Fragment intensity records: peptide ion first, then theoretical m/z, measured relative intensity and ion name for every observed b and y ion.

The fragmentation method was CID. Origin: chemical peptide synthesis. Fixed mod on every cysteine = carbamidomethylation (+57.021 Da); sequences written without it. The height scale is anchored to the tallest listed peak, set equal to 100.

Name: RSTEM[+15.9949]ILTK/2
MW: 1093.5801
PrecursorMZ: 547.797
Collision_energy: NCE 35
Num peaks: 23
237.619 1 b4++
237.668 1 y4++
244.140 5 b2+
248.160 57 y2+
311.137 4 b5++
311.186 4 y5++
345.188 3 b3+
361.245 24 y3+
367.679 7 b6++
424.221 6 b7++
426.231 1 y7++
469.747 3 y8++
474.231 75 b4+
474.329 75 y4+
474.745 75 b8++
621.266 50 b5+
621.364 50 y5+
734.350 67 b6+
750.407 1 y6+
847.434 100 b7+
851.454 5 y7+
938.486 9 y8+
948.482 56 b8+

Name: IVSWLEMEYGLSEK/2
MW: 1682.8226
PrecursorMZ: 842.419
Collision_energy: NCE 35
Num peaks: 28
276.155 4 y2+
300.192 7 b3+
363.187 38 y3+
413.203 2 y7++
476.271 11 y4+
486.271 14 b4+
533.293 48 y5+
543.245 1 y9++
599.355 24 b5+
692.826 12 y11++
696.356 49 y6+
728.398 24 b6+
736.342 34 y12++
785.877 16 y13++
825.399 82 y7+
859.438 7 b7+
956.439 51 y8+
988.481 20 b8+
1085.482 100 y9+
1151.544 21 b9+
1198.566 56 y10+
1208.566 15 b10+
1321.650 30 b11+
1384.645 13 y11+
1408.682 7 b12+
1471.677 45 y12+
1537.724 4 b13+
1570.746 1 y13+

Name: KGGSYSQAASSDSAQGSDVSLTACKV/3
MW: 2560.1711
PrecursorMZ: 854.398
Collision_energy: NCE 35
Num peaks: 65
239.128 1 y4++
243.145 1 b3+
246.181 5 y2+
247.124 1 b5++
330.177 1 b4+
346.194 1 y6++
390.188 1 b8++
406.212 20 y3+
425.706 2 b9++
439.244 2 y8++
469.222 2 b10++
477.249 28 y4+
493.241 4 b5+
540.274 1 y10++
568.784 5 y11++
570.252 3 b12++
578.297 72 y5+
580.273 8 b6+
613.768 10 b13++
632.814 16 y12++
649.286 11 b14++
668.332 5 y13++
691.381 27 y6+
708.331 13 b7+
711.848 4 y14++
713.316 40 b15++
741.826 20 b16++
769.362 5 y15++
778.413 67 y7+
779.368 41 b8+
785.342 11 b17++
812.878 6 y16++
842.856 51 b18++
877.481 17 y8+
891.912 6 y18++
892.390 60 b19++
927.431 17 y19++
935.906 8 b20++
937.437 10 b10+
991.460 1 y20++
992.448 77 b21++
992.508 77 y9+
1024.469 5 b11+
1034.976 9 y21++
1042.972 61 b22++
1078.491 36 b23++
1079.540 22 y10+
1116.508 3 y22++
1136.562 43 y11+
1139.496 7 b12+
1158.506 100 b24++
1188.535 1 y24++
1222.553 9 b25++
1226.528 6 b13+
1264.620 16 y12+
1297.566 9 b14+
1335.657 2 y13+
1422.689 1 y14+
1425.624 5 b15+
1482.646 1 b16+
1537.716 1 y15+
1569.678 1 b17+
1624.748 1 y16+
1684.704 1 b18+
1711.780 1 y17+

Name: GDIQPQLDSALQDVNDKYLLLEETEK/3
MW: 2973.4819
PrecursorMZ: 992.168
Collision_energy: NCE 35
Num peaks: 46
276.155 1 y2+
286.140 5 b3+
377.203 1 y3+
414.198 18 b4+
431.232 1 y7++
506.246 3 y4+
511.251 3 b5+
633.353 6 y10++
635.288 8 y5+
639.310 4 b6+
747.888 2 y12++
748.372 12 y6+
752.394 9 b7+
854.936 100 y14++
861.456 11 y7+
867.421 5 b8+
919.450 18 b17++
954.453 7 b9+
974.540 26 y8+
975.507 16 y16++
1011.026 4 y17++
1025.490 3 b10+
1054.542 28 y18++
1057.524 5 b19++
1137.604 9 y9+
1138.574 7 b11+
1168.597 24 y20++
1170.608 17 b21++
1232.626 15 y21++
1265.699 3 y10+
1266.632 7 b12+
1299.650 2 b23++
1345.182 9 y23++
1350.174 2 b24++
1380.726 1 y11+
1381.659 2 b13+
1414.695 2 b25++
1459.237 1 y25++
1480.728 1 b14+
1494.769 2 y12+
1593.837 3 y13+
1594.771 1 b15+
1708.864 1 y14+
1709.798 2 b16+
1836.923 1 y15+
1837.893 2 b17+

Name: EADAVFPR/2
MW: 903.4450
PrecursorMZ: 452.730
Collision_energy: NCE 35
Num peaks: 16
175.119 1 y1+
201.087 1 b2+
272.172 28 y2+
295.176 1 y5++
316.114 1 b3+
352.690 1 y6++
387.151 2 b4+
388.208 1 y7++
419.240 100 y3+
486.219 8 b5+
518.309 15 y4+
589.346 3 y5+
633.288 1 b6+
704.373 5 y6+
730.341 1 b7+
775.410 1 y7+

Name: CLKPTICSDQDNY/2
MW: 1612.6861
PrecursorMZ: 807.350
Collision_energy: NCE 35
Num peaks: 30
274.122 14 b2+
296.124 7 y2+
357.204 1 b6++
402.217 20 b3+
411.151 7 y3+
437.220 1 b7++
499.270 2 b4+
538.249 3 b9++
539.210 9 y4+
600.317 15 b5+
602.278 6 b10++
654.237 18 y5+
659.792 18 b11++
670.793 6 y11++
713.401 100 b6+
716.813 66 b12++
727.335 7 y12++
741.269 32 y6+
873.432 40 b7+
901.299 83 y7+
960.464 26 b8+
1014.383 13 y8+
1075.491 24 b9+
1115.431 2 y9+
1203.550 34 b10+
1212.484 76 y10+
1318.577 29 b11+
1340.579 18 y11+
1432.620 2 b12+
1453.663 1 y12+

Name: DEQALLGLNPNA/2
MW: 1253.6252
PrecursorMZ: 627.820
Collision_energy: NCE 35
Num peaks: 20
204.098 1 y2+
245.077 1 b2+
301.151 14 y3+
373.135 2 b3+
415.194 33 y4+
444.173 6 b4+
528.278 4 y5+
557.257 51 b5+
585.299 91 y6+
670.341 100 b6+
698.383 76 y7+
727.362 6 b7+
811.467 5 y8+
840.446 53 b8+
882.504 2 y9+
954.489 15 b9+
1010.563 2 y10+
1051.542 2 b10+
1139.605 1 y11+
1165.585 1 b11+

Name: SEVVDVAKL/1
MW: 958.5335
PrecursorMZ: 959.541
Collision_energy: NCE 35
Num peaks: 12
316.150 23 b3+
331.234 12 y3+
415.219 22 b4+
430.302 30 y4+
530.246 68 b5+
545.329 30 y5+
629.314 66 b6+
644.398 16 y6+
700.351 100 b7+
743.466 31 y7+
828.446 20 b8+
872.509 1 y8+

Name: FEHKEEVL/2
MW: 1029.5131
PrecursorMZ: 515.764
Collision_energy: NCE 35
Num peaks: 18
231.170 3 y2+
271.640 1 b4++
277.118 7 b2+
336.161 1 b5++
360.213 1 y3+
377.708 32 y6++
400.682 3 b6++
414.177 4 b3+
442.230 3 y7++
450.217 100 b7++
489.255 1 y4+
542.272 1 b4+
617.350 6 y5+
671.315 1 b5+
754.409 19 y6+
800.357 6 b6+
883.452 1 y7+
899.426 7 b7+

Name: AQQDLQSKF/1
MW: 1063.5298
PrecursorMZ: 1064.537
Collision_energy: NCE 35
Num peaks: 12
328.162 2 b3+
381.213 10 y3+
443.188 18 b4+
509.272 19 y4+
556.273 88 b5+
622.356 71 y5+
684.331 92 b6+
737.383 44 y6+
771.363 100 b7+
865.441 31 y7+
899.458 62 b8+
993.500 4 y8+

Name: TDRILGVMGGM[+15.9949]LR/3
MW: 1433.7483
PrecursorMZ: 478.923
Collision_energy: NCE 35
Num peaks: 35
175.119 4 y1+
187.095 1 b3++
217.082 3 b2+
218.123 1 y3++
246.634 3 y4++
275.144 10 y5++
288.203 4 y2+
300.179 4 b5++
340.665 72 y6++
373.183 4 b3+
378.224 33 b7++
390.199 5 y7++
418.710 5 y8++
435.238 12 y3+
443.744 75 b8++
472.255 52 b9++
475.252 1 y9++
486.267 3 b4+
492.260 22 y4+
500.766 2 b10++
549.281 100 y5+
574.284 10 b11++
599.351 8 b5+
609.844 6 y11++
656.373 5 b6+
667.358 3 y12++
680.322 31 y6+
755.441 44 b7+
779.390 1 y7+
836.412 2 y8+
886.482 4 b8+
943.503 1 b9+
949.496 1 y9+
1000.524 1 b10+
1147.560 1 b11+